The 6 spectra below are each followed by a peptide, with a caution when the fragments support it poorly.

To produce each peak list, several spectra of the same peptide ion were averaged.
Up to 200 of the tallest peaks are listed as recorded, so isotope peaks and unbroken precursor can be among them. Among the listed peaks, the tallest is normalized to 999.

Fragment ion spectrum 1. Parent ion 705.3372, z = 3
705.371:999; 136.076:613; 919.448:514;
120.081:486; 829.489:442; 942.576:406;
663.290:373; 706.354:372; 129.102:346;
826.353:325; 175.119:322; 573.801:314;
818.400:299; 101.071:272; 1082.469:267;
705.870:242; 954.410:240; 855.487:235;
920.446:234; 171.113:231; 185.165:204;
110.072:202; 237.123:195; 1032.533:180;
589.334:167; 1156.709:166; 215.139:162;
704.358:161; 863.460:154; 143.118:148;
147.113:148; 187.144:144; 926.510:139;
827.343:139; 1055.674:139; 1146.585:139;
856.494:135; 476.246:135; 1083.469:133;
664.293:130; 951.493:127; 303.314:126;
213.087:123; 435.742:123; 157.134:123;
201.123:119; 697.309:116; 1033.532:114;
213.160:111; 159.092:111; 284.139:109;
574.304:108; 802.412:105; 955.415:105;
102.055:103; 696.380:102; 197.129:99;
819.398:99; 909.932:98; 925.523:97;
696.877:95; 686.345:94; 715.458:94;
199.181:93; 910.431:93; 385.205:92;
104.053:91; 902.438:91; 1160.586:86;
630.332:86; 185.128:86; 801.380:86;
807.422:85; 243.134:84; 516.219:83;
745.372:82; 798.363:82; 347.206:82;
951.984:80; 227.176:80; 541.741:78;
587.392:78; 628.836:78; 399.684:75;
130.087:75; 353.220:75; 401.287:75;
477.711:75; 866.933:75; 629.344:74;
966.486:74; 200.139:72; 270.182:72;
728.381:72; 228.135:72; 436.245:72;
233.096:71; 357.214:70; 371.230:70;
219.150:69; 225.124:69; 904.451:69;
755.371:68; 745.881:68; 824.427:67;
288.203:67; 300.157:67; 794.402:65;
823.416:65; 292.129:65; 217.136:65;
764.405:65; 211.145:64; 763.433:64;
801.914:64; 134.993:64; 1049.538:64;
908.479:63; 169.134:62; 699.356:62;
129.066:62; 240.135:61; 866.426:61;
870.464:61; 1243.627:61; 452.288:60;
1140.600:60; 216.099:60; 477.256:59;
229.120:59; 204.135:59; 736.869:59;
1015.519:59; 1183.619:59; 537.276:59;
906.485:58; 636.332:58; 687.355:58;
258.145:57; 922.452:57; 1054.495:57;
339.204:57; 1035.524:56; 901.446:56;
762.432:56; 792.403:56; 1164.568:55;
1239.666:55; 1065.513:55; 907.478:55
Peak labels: imm. Q = 101.071, imm. E = 102.055, imm. M = 104.053, imm. F = 120.081, imm. Y = 136.076, y1 = 175.119, y3 = 347.206, y4 = 476.246, y4 M+1 = 477.256, b7^2 = 477.711, b4 = 516.219, b8^2 = 541.741, y5 = 589.334, b5 = 663.290, b5 M+1 = 664.293, y6-H2O = 686.345, y6-H2O M+1 = 687.355, b11-NH3^2 = 697.309, a6 = 798.363, y7-NH3 = 801.380, y7 = 818.400, y7 M+1 = 819.398, b6 = 826.353, b6 M+1 = 827.343, y8-H2O = 901.446, y8 = 919.448, y8 M+1 = 920.446, b7 = 954.410, b7 M+1 = 955.415, y9-NH3 = 1015.519, y9 = 1032.533, y9 M+1 = 1033.532, b8 = 1082.469, b8 M+1 = 1083.469, y10 = 1160.586
Proposed peptide: [Acetyl]-MRGEFYQQLTNDLETAR
ID confidence: 99%

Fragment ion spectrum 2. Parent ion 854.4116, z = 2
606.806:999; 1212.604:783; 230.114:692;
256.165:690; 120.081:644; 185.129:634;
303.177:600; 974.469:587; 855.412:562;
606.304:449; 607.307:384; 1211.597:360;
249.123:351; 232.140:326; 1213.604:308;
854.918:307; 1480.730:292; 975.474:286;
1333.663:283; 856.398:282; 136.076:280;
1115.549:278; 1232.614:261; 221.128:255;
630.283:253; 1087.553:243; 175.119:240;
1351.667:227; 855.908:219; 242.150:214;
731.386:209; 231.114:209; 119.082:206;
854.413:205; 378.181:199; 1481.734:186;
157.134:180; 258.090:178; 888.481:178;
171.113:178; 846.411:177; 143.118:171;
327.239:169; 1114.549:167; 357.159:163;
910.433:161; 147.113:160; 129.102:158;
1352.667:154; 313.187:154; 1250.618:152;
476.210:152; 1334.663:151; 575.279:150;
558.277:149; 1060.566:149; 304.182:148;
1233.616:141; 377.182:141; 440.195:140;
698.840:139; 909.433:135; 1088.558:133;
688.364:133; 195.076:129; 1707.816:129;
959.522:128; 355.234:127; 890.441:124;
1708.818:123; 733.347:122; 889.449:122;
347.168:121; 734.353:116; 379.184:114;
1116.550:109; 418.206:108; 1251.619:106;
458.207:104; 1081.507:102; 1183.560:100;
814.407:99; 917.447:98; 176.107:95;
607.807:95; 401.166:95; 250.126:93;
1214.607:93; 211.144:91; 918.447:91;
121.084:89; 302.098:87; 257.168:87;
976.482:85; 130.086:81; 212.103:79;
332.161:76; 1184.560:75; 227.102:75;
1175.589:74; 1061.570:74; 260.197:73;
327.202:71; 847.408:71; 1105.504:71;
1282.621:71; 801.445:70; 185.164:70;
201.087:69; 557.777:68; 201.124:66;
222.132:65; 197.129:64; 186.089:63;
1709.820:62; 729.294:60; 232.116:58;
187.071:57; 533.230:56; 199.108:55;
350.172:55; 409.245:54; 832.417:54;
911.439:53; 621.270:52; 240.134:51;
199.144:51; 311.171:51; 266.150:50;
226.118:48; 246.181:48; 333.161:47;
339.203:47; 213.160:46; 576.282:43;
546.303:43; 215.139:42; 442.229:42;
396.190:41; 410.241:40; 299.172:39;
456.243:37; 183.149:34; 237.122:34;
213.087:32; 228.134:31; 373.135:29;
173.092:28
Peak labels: y1-H2O = 129.102, y1-NH3 = 130.086, imm. Y = 136.076, y1 = 147.113, y2 = 246.181, b2 = 258.090, b3 = 357.159, y3 = 409.245, b4-H2O = 440.195, b4 = 458.207, y4 = 546.303, b5 = 621.270, y7 = 731.386, y8 = 846.411, y8 M+1 = 847.408, p^2 = 854.413, p^2 M+1 = 854.918, p^2 M+2 = 855.412, p^2 M+3 = 855.908, y9 = 917.447, y9 M+1 = 918.447, y10 = 974.469, y10 M+1 = 975.474, y10 M+2 = 976.482, y11 = 1087.553, y11 M+1 = 1088.558, b11 = 1105.504, y12-H2O = 1232.614, y12-H2O M+1 = 1233.616, y12 = 1250.618, y12 M+1 = 1251.619, y13-H2O = 1333.663, y13-H2O M+1 = 1334.663, y13 = 1351.667, y13 M+1 = 1352.667, p = 1707.816, p M+1 = 1708.818, p M+2 = 1709.820
Proposed peptide: PC[Carbamidomethyl]VTYIGADGAGHYVK
ID confidence: 99%

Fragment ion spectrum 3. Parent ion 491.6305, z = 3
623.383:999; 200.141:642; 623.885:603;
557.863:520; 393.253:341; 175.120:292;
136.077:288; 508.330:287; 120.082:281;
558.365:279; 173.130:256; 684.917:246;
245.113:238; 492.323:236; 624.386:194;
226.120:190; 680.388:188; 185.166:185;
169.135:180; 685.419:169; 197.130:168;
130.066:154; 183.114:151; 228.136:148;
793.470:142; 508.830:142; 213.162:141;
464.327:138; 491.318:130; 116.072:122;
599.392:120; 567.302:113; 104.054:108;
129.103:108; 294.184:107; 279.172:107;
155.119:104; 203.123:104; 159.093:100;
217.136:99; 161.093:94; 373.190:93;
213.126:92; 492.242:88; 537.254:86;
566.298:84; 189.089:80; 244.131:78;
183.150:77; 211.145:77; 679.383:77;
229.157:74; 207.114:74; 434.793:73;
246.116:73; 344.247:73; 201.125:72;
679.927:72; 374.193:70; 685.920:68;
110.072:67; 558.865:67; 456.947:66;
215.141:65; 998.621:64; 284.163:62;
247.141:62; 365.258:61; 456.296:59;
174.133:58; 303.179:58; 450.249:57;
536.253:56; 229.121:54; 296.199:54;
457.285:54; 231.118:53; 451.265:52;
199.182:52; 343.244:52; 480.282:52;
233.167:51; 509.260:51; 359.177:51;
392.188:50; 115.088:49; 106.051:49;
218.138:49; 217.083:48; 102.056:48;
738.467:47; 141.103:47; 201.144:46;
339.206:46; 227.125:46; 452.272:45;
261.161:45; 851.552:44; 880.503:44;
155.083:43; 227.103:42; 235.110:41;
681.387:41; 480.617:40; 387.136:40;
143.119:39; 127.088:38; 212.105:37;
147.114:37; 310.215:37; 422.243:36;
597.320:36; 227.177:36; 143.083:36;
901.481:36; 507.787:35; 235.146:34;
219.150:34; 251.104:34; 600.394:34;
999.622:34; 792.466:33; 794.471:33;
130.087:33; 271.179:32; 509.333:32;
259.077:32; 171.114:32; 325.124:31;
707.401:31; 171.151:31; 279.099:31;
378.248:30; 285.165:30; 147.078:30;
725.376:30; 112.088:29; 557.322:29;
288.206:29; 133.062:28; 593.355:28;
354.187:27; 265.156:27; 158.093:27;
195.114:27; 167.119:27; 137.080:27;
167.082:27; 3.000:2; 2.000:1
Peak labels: imm. M = 104.054, imm. R-NH3 = 112.088, imm. F = 120.082, y1-NH3 = 158.093, y1 = 175.120, a2 = 200.141, a2 M+1 = 201.144, b2 = 228.136, y2-NH3 = 271.179, y2 = 288.206, b3 = 359.177, y6^2 = 378.248, y7^2 = 434.793, y8^2 = 508.330, y8^2 M+1 = 508.830, y8^2 M+2 = 509.333, y9^2 = 557.863, y9^2 M+1 = 558.365, y9^2 M+2 = 558.865, b10^2 = 593.355, y5 = 599.392, y5 M+1 = 600.394, y10^2 = 623.383, y10^2 M+1 = 623.885, y10^2 M+2 = 624.386, y11^2 = 679.927, y6-NH3 = 738.467, y7-NH3 = 851.552, y8-NH3 = 998.621, y8-NH3 M+1 = 999.622
Proposed peptide: NLMVFIRPTIIR
ID confidence: 99%

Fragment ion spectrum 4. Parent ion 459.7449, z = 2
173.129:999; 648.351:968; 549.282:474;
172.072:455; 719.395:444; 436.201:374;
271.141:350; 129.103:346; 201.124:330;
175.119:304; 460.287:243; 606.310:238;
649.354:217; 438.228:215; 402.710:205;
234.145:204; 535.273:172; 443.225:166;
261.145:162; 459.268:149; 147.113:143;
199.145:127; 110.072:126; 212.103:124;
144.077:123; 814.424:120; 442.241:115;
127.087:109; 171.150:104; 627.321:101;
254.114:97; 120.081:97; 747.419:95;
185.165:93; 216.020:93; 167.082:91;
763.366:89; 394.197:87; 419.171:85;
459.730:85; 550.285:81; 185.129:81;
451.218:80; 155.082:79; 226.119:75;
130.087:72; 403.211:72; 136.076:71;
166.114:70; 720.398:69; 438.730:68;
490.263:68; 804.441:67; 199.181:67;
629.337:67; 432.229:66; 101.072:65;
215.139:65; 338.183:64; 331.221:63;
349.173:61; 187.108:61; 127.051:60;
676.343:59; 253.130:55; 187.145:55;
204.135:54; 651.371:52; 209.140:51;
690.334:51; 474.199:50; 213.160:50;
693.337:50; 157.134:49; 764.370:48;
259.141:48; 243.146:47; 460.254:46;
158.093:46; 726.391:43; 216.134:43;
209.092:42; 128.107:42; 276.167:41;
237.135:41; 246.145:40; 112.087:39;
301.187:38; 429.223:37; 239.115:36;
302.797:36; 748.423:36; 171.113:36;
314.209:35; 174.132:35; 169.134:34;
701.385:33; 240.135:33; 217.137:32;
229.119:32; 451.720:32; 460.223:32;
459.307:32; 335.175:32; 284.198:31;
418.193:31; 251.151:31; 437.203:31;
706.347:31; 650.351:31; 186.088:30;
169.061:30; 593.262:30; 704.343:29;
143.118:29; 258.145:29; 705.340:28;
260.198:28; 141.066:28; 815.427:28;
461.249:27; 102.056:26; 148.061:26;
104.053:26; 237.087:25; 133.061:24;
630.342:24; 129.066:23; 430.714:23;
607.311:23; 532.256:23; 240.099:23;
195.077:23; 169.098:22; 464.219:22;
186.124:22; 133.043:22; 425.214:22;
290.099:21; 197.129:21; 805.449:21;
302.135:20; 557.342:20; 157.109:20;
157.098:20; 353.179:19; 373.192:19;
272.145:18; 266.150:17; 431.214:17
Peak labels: imm. R-NH3 = 112.087, imm. C(cam) = 133.043, a2 = 144.077, y1-H2O = 157.109, y1-NH3 = 158.093, b2 = 172.072, y1 = 175.119, a3 = 243.146, b3-H2O = 253.130, b3-NH3 = 254.114, y2-NH3 = 259.141, b3 = 271.141, b3 M+1 = 272.145, y2 = 276.167, b4-NH3 = 353.179, int(VIC[Carbamidomethyl]) = 373.192, y3-H2O = 418.193, y3-NH3 = 419.171, y3 = 436.201, y3 M+1 = 437.203, y4-NH3 = 532.256, y4 = 549.282, y4 M+1 = 550.285, y5 = 648.351, y5 M+1 = 649.354, y5 M+2 = 650.351, y6 = 747.419, y6 M+1 = 748.423, y7 = 804.441, y7 M+1 = 805.449
Proposed peptide: NGVVIC[Carbamidomethyl]TR
ID confidence: 99%

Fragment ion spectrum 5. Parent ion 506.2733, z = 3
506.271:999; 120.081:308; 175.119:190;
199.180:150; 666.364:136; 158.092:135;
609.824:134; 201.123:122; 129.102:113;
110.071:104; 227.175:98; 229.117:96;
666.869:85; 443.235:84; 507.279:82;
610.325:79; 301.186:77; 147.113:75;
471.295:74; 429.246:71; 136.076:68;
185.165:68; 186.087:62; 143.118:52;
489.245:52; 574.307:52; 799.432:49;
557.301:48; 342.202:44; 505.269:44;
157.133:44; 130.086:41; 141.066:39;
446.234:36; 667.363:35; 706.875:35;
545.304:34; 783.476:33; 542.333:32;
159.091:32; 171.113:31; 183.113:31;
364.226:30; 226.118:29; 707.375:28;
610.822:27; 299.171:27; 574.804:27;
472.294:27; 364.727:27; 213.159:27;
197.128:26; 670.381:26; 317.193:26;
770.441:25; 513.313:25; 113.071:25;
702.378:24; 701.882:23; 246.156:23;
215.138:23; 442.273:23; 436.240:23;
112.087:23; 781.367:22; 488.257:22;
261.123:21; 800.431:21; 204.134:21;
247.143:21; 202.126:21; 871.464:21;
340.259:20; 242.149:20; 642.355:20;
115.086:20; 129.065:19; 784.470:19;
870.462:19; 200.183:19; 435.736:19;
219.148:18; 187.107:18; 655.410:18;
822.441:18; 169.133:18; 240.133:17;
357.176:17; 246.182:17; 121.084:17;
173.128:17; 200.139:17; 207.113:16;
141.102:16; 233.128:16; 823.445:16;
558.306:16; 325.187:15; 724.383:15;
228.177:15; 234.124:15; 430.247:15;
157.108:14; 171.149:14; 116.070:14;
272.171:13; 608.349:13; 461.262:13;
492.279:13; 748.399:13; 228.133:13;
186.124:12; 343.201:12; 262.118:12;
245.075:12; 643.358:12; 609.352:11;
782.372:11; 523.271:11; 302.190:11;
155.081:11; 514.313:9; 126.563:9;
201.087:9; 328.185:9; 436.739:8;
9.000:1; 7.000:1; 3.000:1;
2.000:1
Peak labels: imm. R-NH3 = 112.087, y1-H2O = 157.108, a2 = 158.092, imm. W = 159.091, y1 = 175.119, b2 = 186.087, y2 = 246.156, b3 = 299.171, y3 = 317.193, int(IVE) = 342.202, int(IVE) M+1 = 343.201, y4 = 446.234, int(LAM[Oxidation]R) = 488.257, p^3 = 506.271, y5 = 545.304, y9^2 = 574.307, y9^2 M+1 = 574.804, b6-CH4SO = 609.352, y10^2 = 609.824, y10^2 M+1 = 610.325, y10^2 M+2 = 610.822, y11^2 = 666.364, y11^2 M+1 = 666.869, y11^2 M+2 = 667.363, y12^2 = 701.882, y12^2 M+1 = 702.378
Proposed peptide: NALAM[Oxidation]RWIVEAAR
ID confidence: 98%

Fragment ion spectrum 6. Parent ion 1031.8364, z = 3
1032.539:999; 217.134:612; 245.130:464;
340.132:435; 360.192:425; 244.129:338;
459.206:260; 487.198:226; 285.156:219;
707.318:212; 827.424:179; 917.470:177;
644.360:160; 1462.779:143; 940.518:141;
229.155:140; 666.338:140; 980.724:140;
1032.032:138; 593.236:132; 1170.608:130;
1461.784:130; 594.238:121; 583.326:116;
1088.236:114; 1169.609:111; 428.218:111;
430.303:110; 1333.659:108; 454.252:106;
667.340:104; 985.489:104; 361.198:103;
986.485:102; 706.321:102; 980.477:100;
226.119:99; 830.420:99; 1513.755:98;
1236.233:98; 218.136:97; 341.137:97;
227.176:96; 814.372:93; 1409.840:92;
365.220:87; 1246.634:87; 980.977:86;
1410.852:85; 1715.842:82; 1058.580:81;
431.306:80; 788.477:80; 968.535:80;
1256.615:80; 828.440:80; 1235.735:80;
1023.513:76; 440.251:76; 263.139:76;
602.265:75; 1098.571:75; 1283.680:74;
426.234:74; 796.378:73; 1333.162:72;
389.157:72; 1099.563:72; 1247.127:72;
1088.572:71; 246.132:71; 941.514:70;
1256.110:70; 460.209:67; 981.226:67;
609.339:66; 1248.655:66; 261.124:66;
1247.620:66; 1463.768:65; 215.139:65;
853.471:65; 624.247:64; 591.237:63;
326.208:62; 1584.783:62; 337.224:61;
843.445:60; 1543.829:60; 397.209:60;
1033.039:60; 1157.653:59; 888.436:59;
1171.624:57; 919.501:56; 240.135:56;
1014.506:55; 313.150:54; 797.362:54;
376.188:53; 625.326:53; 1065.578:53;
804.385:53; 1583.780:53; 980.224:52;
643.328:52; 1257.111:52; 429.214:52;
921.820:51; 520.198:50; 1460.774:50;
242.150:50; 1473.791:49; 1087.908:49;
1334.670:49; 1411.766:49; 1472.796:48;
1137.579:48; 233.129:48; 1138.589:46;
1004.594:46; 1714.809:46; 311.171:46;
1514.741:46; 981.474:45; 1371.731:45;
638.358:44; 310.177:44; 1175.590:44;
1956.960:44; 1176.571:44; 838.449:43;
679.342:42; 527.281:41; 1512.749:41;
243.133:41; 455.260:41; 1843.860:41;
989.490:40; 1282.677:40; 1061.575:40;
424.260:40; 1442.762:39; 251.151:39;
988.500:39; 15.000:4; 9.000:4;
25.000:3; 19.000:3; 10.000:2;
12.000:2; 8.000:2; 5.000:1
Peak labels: b3 = 285.156, y4 = 454.252, y4 M+1 = 455.260, y6 = 666.338, y6 M+1 = 667.340, b8 = 796.378, y9 = 985.489, y9 M+1 = 986.485, y10 = 1098.571, y10 M+1 = 1099.563, y11 = 1169.609, y11 M+1 = 1170.608, y11 M+2 = 1171.624, y12 = 1282.677, y15 = 1583.780, y15 M+1 = 1584.783, y16 = 1714.809
Proposed peptide: NGILAN[Deamidated]PDGDAVLQMGDEIALVGYPDAHAR
ID confidence: 75%
Competing matches: NGILANPDGDAVLQ[Deamidated]MGDEIALVGYPDAHAR 10%
The site of the modification is ambiguous.

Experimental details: The sample originates from Escherichia coli. Fragment ions were generated by HCD.